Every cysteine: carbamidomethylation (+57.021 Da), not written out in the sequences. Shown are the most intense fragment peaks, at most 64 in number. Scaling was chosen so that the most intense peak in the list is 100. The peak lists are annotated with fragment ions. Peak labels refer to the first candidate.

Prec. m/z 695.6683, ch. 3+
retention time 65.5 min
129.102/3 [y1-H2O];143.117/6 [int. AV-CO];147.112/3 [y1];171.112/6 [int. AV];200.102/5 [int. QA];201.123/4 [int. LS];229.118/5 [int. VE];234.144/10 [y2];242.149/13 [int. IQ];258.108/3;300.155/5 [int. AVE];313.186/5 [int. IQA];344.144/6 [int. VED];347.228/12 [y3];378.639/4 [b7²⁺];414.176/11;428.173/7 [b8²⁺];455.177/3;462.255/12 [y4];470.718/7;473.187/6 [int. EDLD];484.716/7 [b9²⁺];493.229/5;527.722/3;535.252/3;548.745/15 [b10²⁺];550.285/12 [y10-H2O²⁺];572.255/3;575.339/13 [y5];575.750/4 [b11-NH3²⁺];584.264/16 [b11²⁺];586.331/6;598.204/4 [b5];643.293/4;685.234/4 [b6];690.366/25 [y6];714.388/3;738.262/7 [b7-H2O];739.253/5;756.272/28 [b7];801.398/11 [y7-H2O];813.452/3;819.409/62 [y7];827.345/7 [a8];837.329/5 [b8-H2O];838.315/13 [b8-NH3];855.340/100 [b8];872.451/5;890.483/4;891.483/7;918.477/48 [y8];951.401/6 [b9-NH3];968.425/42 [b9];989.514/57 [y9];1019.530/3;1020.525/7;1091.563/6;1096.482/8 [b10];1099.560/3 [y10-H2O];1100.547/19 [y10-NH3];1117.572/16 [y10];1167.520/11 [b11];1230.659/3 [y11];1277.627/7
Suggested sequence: NGECHSAVIQAVEDLDLSK
Posterior probability: 0.99
Elemental formula: C86H141N25O33S
Precursor mass error: -0.7 ppm
Bond coverage: 14 of 18
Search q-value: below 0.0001
Protein's organism: Homo sapiens
Observed mass: 2083.983 Da
Stretches of unproven order: N1-H5

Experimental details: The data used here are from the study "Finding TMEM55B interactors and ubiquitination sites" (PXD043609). In terms of species, the sample is from Homo sapiens. Experimental condition: strain: U2OS; material: cells; genotype: overexpression of TMEM55B-GFP; extract: GFP immunoprecipitation, gel bands. Proteolytic enzyme: trypsin. Fragmentation by HCD; spectra measured on Orbitrap Fusion Lumos.